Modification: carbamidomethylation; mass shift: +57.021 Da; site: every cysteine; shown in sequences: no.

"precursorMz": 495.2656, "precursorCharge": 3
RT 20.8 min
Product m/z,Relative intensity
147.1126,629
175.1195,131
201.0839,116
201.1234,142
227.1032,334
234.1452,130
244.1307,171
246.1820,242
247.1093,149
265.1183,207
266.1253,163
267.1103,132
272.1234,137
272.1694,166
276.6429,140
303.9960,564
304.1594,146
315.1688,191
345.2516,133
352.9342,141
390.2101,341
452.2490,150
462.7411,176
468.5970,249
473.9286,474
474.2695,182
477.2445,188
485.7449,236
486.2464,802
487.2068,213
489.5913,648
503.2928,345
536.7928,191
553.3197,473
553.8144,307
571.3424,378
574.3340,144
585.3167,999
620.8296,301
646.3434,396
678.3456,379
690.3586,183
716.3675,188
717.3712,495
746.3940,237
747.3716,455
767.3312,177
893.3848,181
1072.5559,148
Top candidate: KDAPPM(ox)EKPEVVK, 99%
PTMs: oxidation on M6
Formula: C65H110N16O21S
Explained intensity: 39%
Bond coverage: 8 of 12
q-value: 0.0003
Observed mass: 1482.775 Da
Order taken from the database: P5-K8, P9-E10
Peak assignments:
y1+ 147.1126
b2-NH3+ 227.1032
b2+ 244.1307
y2+ 246.1820
b3+ 315.1688
y3+ 345.2516
parent-NH3+++ 489.5913
y9++ 536.7928
y10-CH4SO++ 553.3197
y5+ 571.3424
y10++ 585.3167
y11++ 620.8296
y12++ 678.3456
b7-H2O+ 767.3312
y9+ 1072.5559

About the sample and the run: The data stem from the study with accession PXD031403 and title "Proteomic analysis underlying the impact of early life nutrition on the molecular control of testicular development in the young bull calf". Material from Bos taurus was analysed. Conditions of this sample: material: testes parenchyma. The enzyme used for digestion was trypsin. These are HCD spectra acquired on Q Exactive.